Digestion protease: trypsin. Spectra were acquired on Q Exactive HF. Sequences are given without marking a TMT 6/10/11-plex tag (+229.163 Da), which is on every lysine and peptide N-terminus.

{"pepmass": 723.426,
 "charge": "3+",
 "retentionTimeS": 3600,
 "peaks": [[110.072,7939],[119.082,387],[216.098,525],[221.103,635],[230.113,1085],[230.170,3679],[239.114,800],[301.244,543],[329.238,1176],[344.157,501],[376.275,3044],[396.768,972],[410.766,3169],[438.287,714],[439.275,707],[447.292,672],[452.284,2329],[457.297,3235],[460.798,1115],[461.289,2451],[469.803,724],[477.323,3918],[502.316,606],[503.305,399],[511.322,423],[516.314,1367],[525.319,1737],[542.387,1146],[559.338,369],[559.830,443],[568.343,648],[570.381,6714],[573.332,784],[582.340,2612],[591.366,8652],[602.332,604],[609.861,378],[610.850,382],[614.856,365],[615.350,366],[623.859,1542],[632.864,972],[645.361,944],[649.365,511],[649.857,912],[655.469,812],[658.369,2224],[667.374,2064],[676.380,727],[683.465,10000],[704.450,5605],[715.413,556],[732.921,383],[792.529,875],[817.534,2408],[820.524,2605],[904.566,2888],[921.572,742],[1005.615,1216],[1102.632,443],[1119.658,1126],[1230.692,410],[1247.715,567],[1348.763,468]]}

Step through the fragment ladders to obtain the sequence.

For the precursor at m/z 723.426 in charge state 3+, the neutral mass is 2167.256 Da.

In the y series, reading runs from the C-terminus and begins at water plus a proton (19.018):
y1 376.275: +357.257 = K(+229.16)
y2 477.323: +101.048 = T
y3 591.366: +114.043 = N
y4 704.450: +113.084 = L/I
y5 817.534: +113.084 = L/I
y6 904.566: +87.032 = S
y7 1005.615: +101.049 = T
y8 1119.658: +114.043 = N
y9 1247.715: +128.057 = Q
y10 1348.763: +101.048 = T
Step from the final y ion to the whole peptide (MH+): 819.50 = an unread stretch

b ions in order from the N-terminus, measured from a proton (1.007):
b1 329.238: +328.231 = V with the terminal +229.16
b2 457.297: +128.059 = Q
b3 570.381: +113.084 = L/I
b4 683.465: +113.084 = L/I
b5 820.524: +137.059 = H
b6 921.572: +101.048 = T

The matched sequence, VQLLHTQNTSLINTK, has a theoretical mass of 2167.273 Da. The steps do not tell L from I, so the letters chosen there are not shown by the ladders.

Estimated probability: 99%
Fragment ions:
ion	m/z
imm H	110.072
internal-NT	216.098
internal-HT-H2O	221.103
internal-TQ	230.113
tag ion	230.170
internal-HT	239.114
a1	301.244
b1	329.238
internal-TQN	344.157
y1	376.275
b5(2+)	410.766
b6-H2O(2+)	452.284
b2	457.297
b6(2+)	461.289
y2	477.323
b7-H2O(2+)	516.314
b7(2+)	525.319
a3	542.387
b3	570.381
b8-H2O(2+)	573.332
b8(2+)	582.340
y3	591.366
y9-H2O(2+)	615.350
b9-H2O(2+)	623.859
b9(2+)	632.864
a4	655.469
b10-H2O(2+)	667.374
b10(2+)	676.380
b4	683.465
y4	704.450
b11(2+)	732.921
a5	792.529
y5	817.534
b5	820.524
y6	904.566
b6	921.572
y7	1005.615
y8-NH3	1102.632
y8	1119.658
y9-NH3	1230.692
y9	1247.715
y10	1348.763